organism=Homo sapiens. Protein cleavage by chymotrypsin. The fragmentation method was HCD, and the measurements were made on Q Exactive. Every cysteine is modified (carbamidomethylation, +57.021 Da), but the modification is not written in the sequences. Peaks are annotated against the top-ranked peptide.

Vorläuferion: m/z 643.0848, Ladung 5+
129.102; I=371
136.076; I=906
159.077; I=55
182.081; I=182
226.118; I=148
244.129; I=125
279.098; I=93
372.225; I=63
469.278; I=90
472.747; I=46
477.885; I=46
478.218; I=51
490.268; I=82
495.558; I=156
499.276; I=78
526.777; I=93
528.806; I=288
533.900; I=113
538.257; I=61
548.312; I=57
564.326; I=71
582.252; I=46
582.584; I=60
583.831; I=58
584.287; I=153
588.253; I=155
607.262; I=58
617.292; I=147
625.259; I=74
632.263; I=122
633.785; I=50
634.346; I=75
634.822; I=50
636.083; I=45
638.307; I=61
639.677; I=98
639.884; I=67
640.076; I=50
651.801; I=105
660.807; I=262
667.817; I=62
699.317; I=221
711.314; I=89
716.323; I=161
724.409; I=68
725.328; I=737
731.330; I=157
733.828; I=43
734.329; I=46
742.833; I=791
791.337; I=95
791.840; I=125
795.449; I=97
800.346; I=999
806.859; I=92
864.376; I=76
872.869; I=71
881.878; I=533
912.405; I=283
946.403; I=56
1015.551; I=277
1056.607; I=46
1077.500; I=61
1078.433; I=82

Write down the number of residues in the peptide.
27 amino acid residues.

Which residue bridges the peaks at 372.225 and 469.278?
The interval measures 97.053 and matches proline (P), residue mass 97.053.

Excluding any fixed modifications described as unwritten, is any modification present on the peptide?
Nope.

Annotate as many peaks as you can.
* 136.076 = immonium Y
* 182.081 = y1
* 226.118 = b2-H2O
* 244.129 = b2
* 279.098 = int. YD
* 372.225 = b3
* 469.278 = b4
* 472.747 = b8++
* 495.558 = y12+++
* 526.777 = y8++
* 533.900 = y13+++
* 538.257 = y4
* 584.287 = y9++
* 588.253 = y14+++
* 617.292 = b11++
* 639.677 = parent-NH3^5
* 651.801 = b12-H2O++
* 660.807 = b12++
* 699.317 = y11++
* 716.323 = b13-H2O++
* 725.328 = b13++
* 733.828 = y12-H2O++
* 734.329 = y12-H2O++ 13C
* 742.833 = y12++
* 791.337 = y13-H2O++
* 791.840 = y13-NH3++
* 800.346 = y13++
* 806.859 = b14++
* 864.376 = b15++
* 872.869 = y14-H2O++
* 881.878 = y14++
* 946.403 = y15++

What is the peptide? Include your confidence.
DKKPSKEMSSDSEYDSDDDRTKEERAY (confidence 0.99)

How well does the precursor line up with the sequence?
By calculation the m/z is 643.0852, which means an error of -0.6 ppm.

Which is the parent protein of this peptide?
Eukaryotic translation initiation factor 5B (EIF5B, O60841), residues 580 to 606.

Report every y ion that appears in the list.
y1, y4, y8, y9, y11, y12, y13, y14 and y15.

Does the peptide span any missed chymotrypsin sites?
The peptide has 1, after Y14.